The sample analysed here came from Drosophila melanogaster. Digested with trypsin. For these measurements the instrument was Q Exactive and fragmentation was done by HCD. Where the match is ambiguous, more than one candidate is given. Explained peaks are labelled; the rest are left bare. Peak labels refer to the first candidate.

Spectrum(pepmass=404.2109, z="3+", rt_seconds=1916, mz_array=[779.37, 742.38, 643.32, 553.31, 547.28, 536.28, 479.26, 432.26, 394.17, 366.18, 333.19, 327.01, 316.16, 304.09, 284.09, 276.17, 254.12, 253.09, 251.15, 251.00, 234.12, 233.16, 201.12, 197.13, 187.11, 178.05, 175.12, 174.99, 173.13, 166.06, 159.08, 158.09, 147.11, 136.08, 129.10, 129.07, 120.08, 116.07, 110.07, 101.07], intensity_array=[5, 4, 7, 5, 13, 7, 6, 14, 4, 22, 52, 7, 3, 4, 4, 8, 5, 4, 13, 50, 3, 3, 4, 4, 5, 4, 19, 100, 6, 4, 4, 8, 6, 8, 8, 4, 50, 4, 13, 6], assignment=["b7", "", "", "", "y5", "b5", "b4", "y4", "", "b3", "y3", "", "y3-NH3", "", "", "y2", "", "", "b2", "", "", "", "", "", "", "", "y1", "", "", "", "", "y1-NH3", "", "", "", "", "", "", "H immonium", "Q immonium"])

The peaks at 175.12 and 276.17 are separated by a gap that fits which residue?
It works out to 101.05, which fits threonine (T) (residue mass 101.05).

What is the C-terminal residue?
R, that is, arginine.

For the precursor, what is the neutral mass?
1209.611 Da, the result of (m/z minus 1.00728) times 3.

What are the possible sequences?
1. LHDLGQDVGTR (secure)

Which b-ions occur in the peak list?
b2, b3, b4, b5 and b7.

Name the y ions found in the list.
y1, y2, y3, y4 and y5.

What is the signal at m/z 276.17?
The peak at m/z 276.17 is assigned to y2, which represents the last 2 residues (TR), charge 1+.